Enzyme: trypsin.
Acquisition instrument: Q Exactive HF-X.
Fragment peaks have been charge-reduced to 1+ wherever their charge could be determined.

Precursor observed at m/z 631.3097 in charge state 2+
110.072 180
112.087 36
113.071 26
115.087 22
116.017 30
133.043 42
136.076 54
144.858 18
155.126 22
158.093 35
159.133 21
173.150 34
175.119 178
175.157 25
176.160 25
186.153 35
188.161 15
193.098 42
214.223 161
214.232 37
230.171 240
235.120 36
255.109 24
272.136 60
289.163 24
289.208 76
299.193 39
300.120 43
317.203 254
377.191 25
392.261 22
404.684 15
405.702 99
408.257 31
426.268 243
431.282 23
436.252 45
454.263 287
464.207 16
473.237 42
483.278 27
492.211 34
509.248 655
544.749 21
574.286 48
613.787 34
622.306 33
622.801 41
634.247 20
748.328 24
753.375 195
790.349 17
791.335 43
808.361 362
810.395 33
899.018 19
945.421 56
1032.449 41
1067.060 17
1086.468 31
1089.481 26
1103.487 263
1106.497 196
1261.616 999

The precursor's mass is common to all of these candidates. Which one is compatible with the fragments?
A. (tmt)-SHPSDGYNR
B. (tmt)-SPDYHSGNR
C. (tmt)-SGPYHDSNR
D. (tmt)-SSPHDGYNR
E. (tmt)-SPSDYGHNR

The peptide is (tmt)-SHPSDGYNR (A). Per candidate, the matched b and y ions number 12 for A, 4 for B, 5 for C, 9 for D and 4 for E.

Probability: 99%
Fragment matches:
Imm-H: 110.072
Imm-R-NH3: 112.087
Imm-Y: 136.076
y1-NH3: 158.093
y1: 175.119
whole tag: 230.171
int HP: 235.120
y2-NH3: 272.136
y2: 289.163
a1: 289.208
int PSD: 300.120
b1: 317.203
b5++: 377.191
y7++: 404.684
b6++: 405.702
a2: 426.268
b2-H2O: 436.252
b2: 454.263
y8-H2O++: 464.207
y4: 509.248
precursor-H2O++: 622.306
precursor-NH3++: 622.801
int PSDGYN: 634.247
b5: 753.375
y7-H2O: 790.349
y7-NH3: 791.335
y7: 808.361
b6: 810.395
y8: 945.421
precursor: 1261.616